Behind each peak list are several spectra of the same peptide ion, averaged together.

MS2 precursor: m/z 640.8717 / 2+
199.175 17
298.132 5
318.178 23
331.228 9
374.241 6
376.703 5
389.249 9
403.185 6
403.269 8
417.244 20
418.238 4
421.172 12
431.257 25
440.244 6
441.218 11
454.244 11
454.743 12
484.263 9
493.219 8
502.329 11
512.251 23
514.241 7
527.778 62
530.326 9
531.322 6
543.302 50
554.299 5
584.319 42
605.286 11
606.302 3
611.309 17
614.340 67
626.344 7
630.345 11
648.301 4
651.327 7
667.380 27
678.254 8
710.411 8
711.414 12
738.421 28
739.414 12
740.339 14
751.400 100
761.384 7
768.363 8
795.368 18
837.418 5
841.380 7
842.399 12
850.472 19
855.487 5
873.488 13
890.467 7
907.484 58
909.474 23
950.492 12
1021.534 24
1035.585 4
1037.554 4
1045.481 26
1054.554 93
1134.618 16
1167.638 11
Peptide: IIFGVHAPDALK (confident)
Molecular formula: C61H97N15O15; Bond coverage: 11 of 11
Interpreted peaks:
m/z 199.175: a2
m/z 318.178: internal IFG
m/z 331.228: y3
m/z 374.241: b3
m/z 403.269: a4
m/z 417.244: internal IFGV
m/z 418.238: b8²⁺
m/z 421.172: internal HAPD
m/z 431.257: b4
m/z 441.218: internal FGVH
m/z 454.244: y9²⁺
m/z 454.743: y9²⁺ M+1
m/z 502.329: a5
m/z 527.778: y10²⁺
m/z 530.326: b5
m/z 531.322: b5 M+1
m/z 543.302: y5
m/z 584.319: y11²⁺
m/z 614.340: y6
m/z 667.380: b6
m/z 738.421: b7
m/z 739.414: b7 M+1
m/z 751.400: y7
m/z 850.472: y8
m/z 890.467: y9-NH3
m/z 907.484: y9
m/z 950.492: b9
m/z 1021.534: b10
m/z 1054.554: y10
m/z 1134.618: b11
m/z 1167.638: y11

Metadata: The sample comes from Zea mays. Fragmented using CID.